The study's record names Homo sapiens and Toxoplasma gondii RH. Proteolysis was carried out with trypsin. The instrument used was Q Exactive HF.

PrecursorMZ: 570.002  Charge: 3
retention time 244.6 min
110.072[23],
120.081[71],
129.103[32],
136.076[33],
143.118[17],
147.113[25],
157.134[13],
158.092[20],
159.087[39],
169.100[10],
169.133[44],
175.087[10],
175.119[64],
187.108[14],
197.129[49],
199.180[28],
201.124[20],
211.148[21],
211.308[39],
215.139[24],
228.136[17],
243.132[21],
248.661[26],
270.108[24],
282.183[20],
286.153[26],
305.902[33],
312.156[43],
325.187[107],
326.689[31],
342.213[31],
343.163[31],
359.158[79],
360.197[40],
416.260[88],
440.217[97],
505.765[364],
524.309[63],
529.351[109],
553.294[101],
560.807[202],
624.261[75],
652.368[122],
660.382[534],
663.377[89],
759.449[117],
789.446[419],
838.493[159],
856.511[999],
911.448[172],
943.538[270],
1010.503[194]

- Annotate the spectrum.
  175.119  y1 +R
416.260  y3 +LQ
529.351  y4 +I
660.382  y5 +M
759.449  y6 +V
856.511  y7 +P
943.538  y8 +S
524.309  b5
652.368  b6 +Q
158.092  y1-NH3
286.153  y2-NH3
789.446  y14-NH3++
169.133  internal PV-CO
197.129  internal PV
201.124  internal IS
228.136  internal VQ
312.156  internal VDP
325.187  internal PVQ
440.217  internal DPVQ

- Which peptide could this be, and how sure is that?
  LVDPVQISPVMILQR
How sure: 99%

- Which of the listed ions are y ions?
  y1, y3, y4, y5, y6, y7 and y8.

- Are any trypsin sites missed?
  There are none.

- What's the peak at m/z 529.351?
  Ion: y4. m/z: 529.351. Corresponds to the last 4 residues (ILQR), charge 1+.

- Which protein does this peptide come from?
  CCR4-Not complex component, Not1 domain-containing protein, conserved (BN1205_084550, A0A0F7V4D2, Toxoplasma gondii), residues 2113 to 2127; number of other genes with the same peptide: 1.